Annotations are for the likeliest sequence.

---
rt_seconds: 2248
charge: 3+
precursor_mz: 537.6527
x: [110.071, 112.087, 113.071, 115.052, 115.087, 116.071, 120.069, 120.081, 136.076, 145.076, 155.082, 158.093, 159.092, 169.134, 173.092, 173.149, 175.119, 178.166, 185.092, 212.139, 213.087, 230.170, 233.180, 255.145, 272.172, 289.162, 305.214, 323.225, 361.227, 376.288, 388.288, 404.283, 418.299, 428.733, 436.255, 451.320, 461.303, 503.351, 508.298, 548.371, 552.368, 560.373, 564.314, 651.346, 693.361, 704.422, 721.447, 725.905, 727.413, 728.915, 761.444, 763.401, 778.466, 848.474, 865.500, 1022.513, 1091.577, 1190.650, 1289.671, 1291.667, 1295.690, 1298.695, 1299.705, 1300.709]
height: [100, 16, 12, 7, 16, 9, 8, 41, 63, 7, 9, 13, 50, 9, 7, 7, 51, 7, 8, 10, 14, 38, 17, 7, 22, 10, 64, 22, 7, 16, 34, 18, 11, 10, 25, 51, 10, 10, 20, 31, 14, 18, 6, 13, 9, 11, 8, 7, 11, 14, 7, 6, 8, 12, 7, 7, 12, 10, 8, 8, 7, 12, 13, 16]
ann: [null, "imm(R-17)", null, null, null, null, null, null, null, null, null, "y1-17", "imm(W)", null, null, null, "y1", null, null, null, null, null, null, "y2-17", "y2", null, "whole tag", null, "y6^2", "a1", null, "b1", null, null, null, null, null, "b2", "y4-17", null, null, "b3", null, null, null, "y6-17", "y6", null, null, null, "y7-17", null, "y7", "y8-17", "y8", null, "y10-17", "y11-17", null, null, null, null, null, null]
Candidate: [TMTpro]-VVGWSGPVPRPR (prob. 0.99)
Modifications: a TMTpro tag on the N-terminus; Formula: C68[13C]7H120N20[15N]2O17; Calculated mass: 1609.9377 Da; Precursor error: -0.9 ppm; Intensity explained: 34%; Bonds covered: 8 of 11; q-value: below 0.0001; Protein: Host cell factor 1 (HCFC1, P51610); Precursor neutral mass: 1609.936 Da

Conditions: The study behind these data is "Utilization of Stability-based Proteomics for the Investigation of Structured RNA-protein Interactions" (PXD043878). The specimen is from Homo sapiens. The sample: strain: LNCaP; material: nuclear lysate. Cleaved with trypsin. Measured on Orbitrap Exploris 480 (HCD).